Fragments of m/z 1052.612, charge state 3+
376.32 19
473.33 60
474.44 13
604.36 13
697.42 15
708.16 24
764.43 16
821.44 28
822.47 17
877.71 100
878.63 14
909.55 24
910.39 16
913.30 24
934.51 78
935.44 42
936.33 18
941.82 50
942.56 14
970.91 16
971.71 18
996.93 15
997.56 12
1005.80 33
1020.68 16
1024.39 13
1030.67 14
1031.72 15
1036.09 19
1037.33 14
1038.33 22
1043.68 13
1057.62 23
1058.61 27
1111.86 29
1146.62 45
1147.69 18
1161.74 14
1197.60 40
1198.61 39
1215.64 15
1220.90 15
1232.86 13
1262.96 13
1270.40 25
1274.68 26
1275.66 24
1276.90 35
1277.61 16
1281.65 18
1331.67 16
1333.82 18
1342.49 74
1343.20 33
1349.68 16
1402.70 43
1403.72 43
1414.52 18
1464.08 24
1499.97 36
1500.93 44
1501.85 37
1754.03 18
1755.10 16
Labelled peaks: 376.32: y1 +K(+229.16); 473.33: y2 +P; 604.36: y3 +M; 1057.62: y7; 708.16: y8++ +K(+229.16); 764.43: y9++ +L; 1754.03: y11 +PE; 877.71: y11++; 913.30: y12++ +A; 941.82: y13++ +G; 1005.80: y14++ +Q; 1111.86: y16++ +IV; 1349.68: y20++; 821.44: b5; 934.51: b6 +L; 1146.62: b8 +IV; 1274.68: b9 +Q; 1331.67: b10 +G; 1402.70: b11 +A; 1499.97: b12 +P; 1276.90: b19++; 1342.49: b20++ +M; 1030.67: b7-NH3; 942.56: y6-H2O or y21+++; 474.44: y2 isotope; 822.47: b5 isotope; 935.44: b6 isotope; 1147.69: b8 isotope; 1275.66: b9 isotope; 1403.72: b11 isotope; 1755.10: y11 isotope
Proposed peptides: {"(+229.16)-TQSFQLIVQGAPELK(+229.16)PNEIMPK(+229.16)": "99%"}
Mods: a TMT 6/10/11-plex tag on the N-terminus, a TMT 6/10/11-plex tag on K15 and a TMT 6/10/11-plex tag on K22 | Matched intensity: 60% | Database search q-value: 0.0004 | Species: Mus musculus | Order not fixed by the main ion series: T1-Q2, S3-Q5, I7-V8, P16-I19

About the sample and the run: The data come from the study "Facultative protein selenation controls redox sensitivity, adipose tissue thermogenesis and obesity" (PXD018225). The sample originates from Mus musculus. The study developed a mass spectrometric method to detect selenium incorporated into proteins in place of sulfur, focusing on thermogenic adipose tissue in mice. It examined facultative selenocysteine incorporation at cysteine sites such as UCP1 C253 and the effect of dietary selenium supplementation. Digested with trypsin. Acquisition details: instrument LTQ Orbitrap Velos, fragmentation CID. Fragment m/z values are accurate only to about 0.5.